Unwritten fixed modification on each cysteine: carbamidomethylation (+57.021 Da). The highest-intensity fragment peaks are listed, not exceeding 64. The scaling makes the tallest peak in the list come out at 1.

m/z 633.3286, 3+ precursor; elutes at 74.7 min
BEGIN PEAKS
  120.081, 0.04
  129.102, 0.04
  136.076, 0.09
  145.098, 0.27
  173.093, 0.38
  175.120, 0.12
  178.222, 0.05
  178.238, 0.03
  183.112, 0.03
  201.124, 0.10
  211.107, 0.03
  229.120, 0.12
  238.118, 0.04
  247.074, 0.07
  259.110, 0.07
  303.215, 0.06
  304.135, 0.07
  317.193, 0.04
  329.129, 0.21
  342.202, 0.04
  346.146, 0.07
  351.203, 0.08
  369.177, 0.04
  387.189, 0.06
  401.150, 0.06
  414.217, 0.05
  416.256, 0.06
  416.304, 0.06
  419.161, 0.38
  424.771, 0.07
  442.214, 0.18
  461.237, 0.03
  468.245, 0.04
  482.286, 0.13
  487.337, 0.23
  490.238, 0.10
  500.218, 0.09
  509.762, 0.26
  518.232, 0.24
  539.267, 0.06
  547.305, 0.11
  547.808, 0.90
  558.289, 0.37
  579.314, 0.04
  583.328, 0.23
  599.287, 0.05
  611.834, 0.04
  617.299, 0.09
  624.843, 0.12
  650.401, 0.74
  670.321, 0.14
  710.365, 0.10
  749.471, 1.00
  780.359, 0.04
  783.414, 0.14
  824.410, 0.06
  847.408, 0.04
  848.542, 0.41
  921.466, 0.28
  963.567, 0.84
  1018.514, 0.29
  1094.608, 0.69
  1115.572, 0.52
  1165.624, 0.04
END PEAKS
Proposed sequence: EVIPACLPPPNYMVAAR, 99%
Mods: only the fixed ones; Formula: C85H136N22O23S2; Error: +2.6 ppm; Explained intensity: 29%; Bond coverage: 12 of 16; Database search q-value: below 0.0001; Order not fixed by the main ion series: E1-V2, P4-C6
Fragment annotation:
BEGIN PEAKS
  120.081, 0.04 "unassigned"
  129.102, 0.04 "unassigned"
  136.076, 0.09 "immonium Y"
  145.098, 0.27 "unassigned"
  173.093, 0.38 "unassigned"
  175.120, 0.12 "y1"
  178.222, 0.05 "unassigned"
  178.238, 0.03 "unassigned"
  183.112, 0.03 "unassigned"
  201.124, 0.10 "a2"
  211.107, 0.03 "b2-H2O"
  229.120, 0.12 "b2"
  238.118, 0.04 "unassigned"
  247.074, 0.07 "unassigned"
  259.110, 0.07 "unassigned"
  303.215, 0.06 "unassigned"
  304.135, 0.07 "unassigned"
  317.193, 0.04 "y3"
  329.129, 0.21 "int. PAC"
  342.202, 0.04 "b3"
  346.146, 0.07 "unassigned"
  351.203, 0.08 "unassigned"
  369.177, 0.04 "unassigned"
  387.189, 0.06 "unassigned"
  401.150, 0.06 "unassigned"
  414.217, 0.05 "unassigned"
  416.256, 0.06 "y4"
  416.304, 0.06 "unassigned"
  419.161, 0.38 "unassigned"
  424.771, 0.07 "unassigned"
  442.214, 0.18 "int. IPAC"
  461.237, 0.03 "y8²⁺"
  468.245, 0.04 "unassigned"
  482.286, 0.13 "unassigned"
  487.337, 0.23 "unassigned"
  490.238, 0.10 "unassigned"
  500.218, 0.09 "unassigned"
  509.762, 0.26 "y9²⁺"
  518.232, 0.24 "unassigned"
  539.267, 0.06 "int. PACLP"
  547.305, 0.11 "y5"
  547.808, 0.90 "unassigned"
  558.289, 0.37 "y10²⁺"
  579.314, 0.04 "unassigned"
  583.328, 0.23 "unassigned"
  599.287, 0.05 "unassigned"
  611.834, 0.04 "unassigned"
  617.299, 0.09 "unassigned"
  624.843, 0.12 "unassigned"
  650.401, 0.74 "unassigned"
  670.321, 0.14 "b6"
  710.365, 0.10 "y6"
  749.471, 1.00 "unassigned"
  780.359, 0.04 "unassigned"
  783.414, 0.14 "b7"
  824.410, 0.06 "y7"
  847.408, 0.04 "unassigned"
  848.542, 0.41 "unassigned"
  921.466, 0.28 "y8"
  963.567, 0.84 "unassigned"
  1018.514, 0.29 "y9"
  1094.608, 0.69 "unassigned"
  1115.572, 0.52 "y10"
  1165.624, 0.04 "unassigned"
END PEAKS

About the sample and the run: Protease: trypsin. Instrument and fragmentation method: Orbitrap Fusion Lumos, HCD.